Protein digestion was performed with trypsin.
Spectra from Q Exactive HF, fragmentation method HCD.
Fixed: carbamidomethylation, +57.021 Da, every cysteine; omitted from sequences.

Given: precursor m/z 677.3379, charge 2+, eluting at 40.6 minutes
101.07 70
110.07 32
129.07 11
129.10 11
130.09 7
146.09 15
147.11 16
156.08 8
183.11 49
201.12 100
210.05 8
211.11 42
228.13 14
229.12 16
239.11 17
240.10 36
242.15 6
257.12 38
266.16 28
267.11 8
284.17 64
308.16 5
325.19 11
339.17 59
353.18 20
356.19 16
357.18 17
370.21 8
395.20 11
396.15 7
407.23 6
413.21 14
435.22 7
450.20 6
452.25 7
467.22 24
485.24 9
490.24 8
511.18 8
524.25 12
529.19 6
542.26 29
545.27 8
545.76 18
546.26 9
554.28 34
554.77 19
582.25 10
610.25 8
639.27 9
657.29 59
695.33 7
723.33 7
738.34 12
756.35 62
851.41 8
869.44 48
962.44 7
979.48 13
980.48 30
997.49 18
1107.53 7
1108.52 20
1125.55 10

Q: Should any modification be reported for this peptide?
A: Nope.

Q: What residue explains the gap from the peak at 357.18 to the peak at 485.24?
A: A gap of 128.06 fits glutamine (Q), residue mass 128.06.

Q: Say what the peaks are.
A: 147.11 is y1, 284.17 is y2, 413.21 is y3, 542.26 is y4, 657.29 is y5, 756.35 is y6, 869.44 is y7, 435.22 is y7^2+, 997.49 is y8, 1125.55 is y9, 229.12 is b2, 357.18 is b3, 485.24 is b4, 129.10 is y1-H2O, 130.09 is y1-NH3, 266.16 is y2-H2O, 395.20 is y3-H2O, 524.25 is y4-H2O, 639.27 is y5-H2O, 738.34 is y6-H2O, 979.48 is y8-H2O, 980.48 is y8-NH3, 490.24 is y8-H2O^2+, 1107.53 is y9-H2O, 1108.52 is y9-NH3, 554.28 is y9-H2O^2+, 554.77 is y9-NH3^2+, 211.11 is b2-H2O, 339.17 is b3-H2O, 467.22 is b4-H2O, 201.12 is a2, 228.13 is VQ internal, 239.11 is EH-CO internal, 242.15 is QL internal, 257.12 is QQ internal, 267.11 is EH internal, 356.19 is VQQ internal, 370.21 is QQL internal, 396.15 is EEH internal, 511.18 is DEEH internal, 101.07 is imm Q, 110.07 is imm H

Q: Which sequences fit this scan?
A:
1. EVQQLVDEEHK	almost certain, 99%

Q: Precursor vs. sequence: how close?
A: The calculated value is m/z 677.3359, and the resulting error is +3.0 ppm.

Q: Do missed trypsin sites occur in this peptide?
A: There are none.